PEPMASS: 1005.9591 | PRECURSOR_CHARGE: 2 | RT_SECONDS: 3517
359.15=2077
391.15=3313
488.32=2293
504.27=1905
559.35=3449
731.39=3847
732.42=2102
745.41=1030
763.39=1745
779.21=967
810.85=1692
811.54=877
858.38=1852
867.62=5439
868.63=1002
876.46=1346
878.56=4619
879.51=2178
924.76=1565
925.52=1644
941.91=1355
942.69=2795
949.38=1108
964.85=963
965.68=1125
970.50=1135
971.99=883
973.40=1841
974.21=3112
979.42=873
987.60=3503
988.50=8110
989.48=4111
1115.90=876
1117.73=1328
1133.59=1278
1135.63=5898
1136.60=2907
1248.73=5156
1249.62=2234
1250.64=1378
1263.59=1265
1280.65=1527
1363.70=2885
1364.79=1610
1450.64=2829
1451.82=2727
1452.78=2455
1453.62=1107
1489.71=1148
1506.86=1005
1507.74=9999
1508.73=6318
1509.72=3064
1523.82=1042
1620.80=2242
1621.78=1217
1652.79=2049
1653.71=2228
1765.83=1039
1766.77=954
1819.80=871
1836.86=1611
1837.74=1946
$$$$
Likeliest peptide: NM[Dioxidation]LLGSDLEQM[Oxidation]GDAELAR
Assignment confidence: fairly high, 85%
Elemental formula: C80H135N23O33S2; Theoretical neutral mass: 2009.9034 Da; Mass error: +0.1 ppm; Bonds covered: 14 of 17; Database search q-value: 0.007; Measured neutral mass: 2009.904 Da; Order taken from the database: N1-M2, E9-Q10, G12-D13
Identified fragments: [(1507.74, "y14"), (988.50, "b9-NH3 or y9-H2O"), (1508.73, "y14 13C"), (1135.63, "y10"), (867.62, "y16++"), (1248.73, "y11"), (878.56, "y8"), (731.39, "y7"), (987.60, "b9-H2O"), (559.35, "y5"), (391.15, "b3"), (1136.60, "y10 13C"), (1363.70, "y12"), (1450.64, "y13"), (1451.82, "y13 13C"), (488.32, "y4"), (1620.80, "y15"), (1249.62, "y11 13C"), (1653.71, "b15 13C"), (879.51, "y8 13C"), (732.42, "y7 13C"), (359.15, "y3"), (1652.79, "b15"), (1837.74, "b17 13C"), (504.27, "b4"), (858.38, "b8-H2O"), (763.39, "b7"), (810.85, "y15++"), (1836.86, "b17"), (1364.79, "y12 13C"), (1280.65, "b11"), (876.46, "b8"), (1133.59, "b10"), (1263.59, "b11-NH3"), (1621.78, "y15 13C"), (1489.71, "y14-H2O"), (1523.82, "b14"), (1765.83, "b16"), (745.41, "b7-H2O"), (1766.77, "b16 13C"), (1819.80, "b17-NH3")]

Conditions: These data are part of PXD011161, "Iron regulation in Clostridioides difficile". This one is from Clostridioides difficile 050-P50-2011. The sample: material: cells (cytoplasmic proteome); genotype: wild type; treatment: high iron; dose: 15 µM iron; time: exponential growth phase; medium: Clostridium difficile minimal medium (CDMM). The proteins had been digested by trypsin. MS instrument: LTQ Orbitrap Elite | fragmentation: CID. Low-resolution MS/MS; allow 0.5 m/z on fragment masses.